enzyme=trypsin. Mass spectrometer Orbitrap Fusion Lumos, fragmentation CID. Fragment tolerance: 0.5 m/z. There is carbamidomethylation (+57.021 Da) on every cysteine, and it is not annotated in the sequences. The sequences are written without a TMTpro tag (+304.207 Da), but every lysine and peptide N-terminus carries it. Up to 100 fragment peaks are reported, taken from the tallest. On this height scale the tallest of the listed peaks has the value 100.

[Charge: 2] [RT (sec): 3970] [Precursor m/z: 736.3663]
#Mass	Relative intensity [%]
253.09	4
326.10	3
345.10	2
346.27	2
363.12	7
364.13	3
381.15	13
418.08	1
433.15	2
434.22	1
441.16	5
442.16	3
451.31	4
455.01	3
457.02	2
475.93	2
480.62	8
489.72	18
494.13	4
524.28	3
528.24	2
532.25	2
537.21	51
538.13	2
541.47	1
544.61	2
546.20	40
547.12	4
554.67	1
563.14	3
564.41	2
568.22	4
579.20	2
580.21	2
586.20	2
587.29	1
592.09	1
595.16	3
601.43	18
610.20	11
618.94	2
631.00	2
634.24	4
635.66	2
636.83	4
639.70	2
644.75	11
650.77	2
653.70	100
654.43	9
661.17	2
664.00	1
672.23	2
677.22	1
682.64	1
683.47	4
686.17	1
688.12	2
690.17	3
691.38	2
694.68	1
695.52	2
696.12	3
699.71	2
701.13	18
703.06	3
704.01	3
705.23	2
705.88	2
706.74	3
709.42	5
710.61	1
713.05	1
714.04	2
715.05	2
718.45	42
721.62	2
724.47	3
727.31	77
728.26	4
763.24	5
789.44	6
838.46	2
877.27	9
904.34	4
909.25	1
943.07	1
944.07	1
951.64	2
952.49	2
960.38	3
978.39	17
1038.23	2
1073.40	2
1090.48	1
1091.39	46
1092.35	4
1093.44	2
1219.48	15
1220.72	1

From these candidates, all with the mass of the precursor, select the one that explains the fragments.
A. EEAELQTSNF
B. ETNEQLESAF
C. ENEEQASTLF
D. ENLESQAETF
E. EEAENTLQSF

Which one? E, EEAENTLQSF.

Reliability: secure
Peak identities:
253.09: y2
363.12: y3-H2O
381.15: y3
494.13: y4
563.14: b2
595.16: y5
634.24: b3
727.31: precursor-H2O 2+
763.24: b4
877.27: b5
960.38: b6-H2O
978.39: b6
1038.23: y9
1091.39: b7
1092.35: b7 M+1
1219.48: b8